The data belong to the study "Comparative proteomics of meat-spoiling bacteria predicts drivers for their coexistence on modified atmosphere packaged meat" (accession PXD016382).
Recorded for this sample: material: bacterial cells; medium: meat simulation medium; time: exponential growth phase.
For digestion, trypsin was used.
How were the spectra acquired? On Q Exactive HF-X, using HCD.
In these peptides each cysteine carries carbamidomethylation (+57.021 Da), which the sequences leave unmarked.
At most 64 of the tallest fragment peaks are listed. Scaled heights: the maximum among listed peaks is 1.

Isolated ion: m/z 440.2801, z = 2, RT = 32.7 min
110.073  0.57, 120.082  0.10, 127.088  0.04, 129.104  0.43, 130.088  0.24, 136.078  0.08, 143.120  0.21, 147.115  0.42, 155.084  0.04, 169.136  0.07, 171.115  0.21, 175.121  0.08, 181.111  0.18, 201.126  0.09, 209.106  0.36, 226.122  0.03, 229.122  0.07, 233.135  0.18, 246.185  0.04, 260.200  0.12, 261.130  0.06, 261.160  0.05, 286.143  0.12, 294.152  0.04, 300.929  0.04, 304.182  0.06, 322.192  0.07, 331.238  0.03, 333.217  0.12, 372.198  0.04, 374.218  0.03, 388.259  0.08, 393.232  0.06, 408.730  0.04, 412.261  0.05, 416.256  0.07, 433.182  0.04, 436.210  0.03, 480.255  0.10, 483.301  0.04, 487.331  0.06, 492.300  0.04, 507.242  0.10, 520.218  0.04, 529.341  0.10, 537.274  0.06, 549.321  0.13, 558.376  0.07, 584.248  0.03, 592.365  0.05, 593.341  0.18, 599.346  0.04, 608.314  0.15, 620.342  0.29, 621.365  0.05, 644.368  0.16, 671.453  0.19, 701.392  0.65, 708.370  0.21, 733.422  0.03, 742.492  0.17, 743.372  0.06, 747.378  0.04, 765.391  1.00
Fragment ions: y1+ +K = 147.115, y2+ +L = 260.200, y3+ +A = 331.238, y4+ +G = 388.259, y5+ +V = 487.331, y6+ +A = 558.376, y7+ +I = 671.453, y8+ +A = 742.492, b2+ +HA = 209.106, b3+ +I = 322.192, b4+ +A = 393.232, b5+ +V = 492.300, b6+ +G = 549.321, y1-H2O+ = 129.104, y1-NH3+ = 130.088, b3-H2O+ = 304.182, a2+ = 181.111, imm H = 110.073
Proposed sequence: HAIAVGALK (confidence 0.99)
Elemental formula: C40H70N12O10 | Monoisotopic mass: 878.5338 Da | Precursor error: +13.5 ppm | Cleavages seen: 8 of 8 | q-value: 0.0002 | Protein's organism: Carnobacterium maltaromaticum
Probably co-isolated: IGDIM[Oxidation]SVK, charge 2, m/z 439.74; its peaks: b2+ = 171.115, y2+ = 246.185, b3+ = 286.143, y3+ = 333.217, y4+ = 480.255, y5+ = 593.341, y6+ = 708.370, y7+ = 765.391